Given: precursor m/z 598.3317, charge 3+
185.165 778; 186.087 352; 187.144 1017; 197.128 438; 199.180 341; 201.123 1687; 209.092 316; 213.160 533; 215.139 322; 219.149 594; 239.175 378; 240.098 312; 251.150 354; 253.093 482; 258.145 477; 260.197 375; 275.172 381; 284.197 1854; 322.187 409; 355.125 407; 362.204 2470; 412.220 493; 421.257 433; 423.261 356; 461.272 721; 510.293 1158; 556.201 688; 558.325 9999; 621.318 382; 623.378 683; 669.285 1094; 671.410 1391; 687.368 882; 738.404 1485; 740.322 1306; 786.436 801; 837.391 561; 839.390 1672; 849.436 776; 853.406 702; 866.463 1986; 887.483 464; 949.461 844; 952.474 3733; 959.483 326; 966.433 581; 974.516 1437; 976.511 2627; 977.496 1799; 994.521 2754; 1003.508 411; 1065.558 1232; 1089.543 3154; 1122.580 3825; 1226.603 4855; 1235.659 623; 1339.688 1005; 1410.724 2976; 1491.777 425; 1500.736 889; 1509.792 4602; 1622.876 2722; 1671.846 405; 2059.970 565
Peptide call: GLIVALHDSTDIPVSQK
ID confidence: 99%
PTMs: none
Error: +0.1 ppm
Explained intensity: 57%
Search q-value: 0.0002
Taxon: Saccharomyces cerevisiae
Observed mass: 1791.973 Da
Peak labels:
| m/z | ion |
|---|---|
| 275.17 | y2 +QK |
| 362.20 | y3 +S |
| 461.27 | y4 +V |
| 558.33 | y5 +P |
| 671.41 | y6 +I |
| 786.44 | y7 +D |
| 887.48 | y8 +T |
| 974.52 | y9 +S |
| 1089.54 | y10 +D |
| 1226.60 | y11 +H |
| 1339.69 | y12 +L |
| 1410.72 | y13 +A |
| 1509.79 | y14 +V |
| 1622.88 | y15 +I |
| 284.20 | b3 +GLI |
| 1122.58 | b11 |
| 1235.66 | b12 +I |
| 258.15 | y2-NH3 |
| 1491.78 | y14-H2O |
| 185.17 | int(IV-CO) |
| 197.13 | int(PV) |
| 213.16 | int(IV) |
| 251.15 | int(LH) |
| 253.09 | int(HD) |
| 322.19 | int(ALH) |
| 412.22 | int(PVSQ) |
| 421.26 | int(VALH) |

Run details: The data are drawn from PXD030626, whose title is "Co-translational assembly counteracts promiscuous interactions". The sample was sourced from Saccharomyces cerevisiae. Recorded for this sample: material: affinity pull-down eluate. Digest: trypsin. The mass spectrometer used for acquisition was Orbitrap Fusion Lumos. Processing: isotope clusters collapsed and converted to charge 1; other peaks left as measured.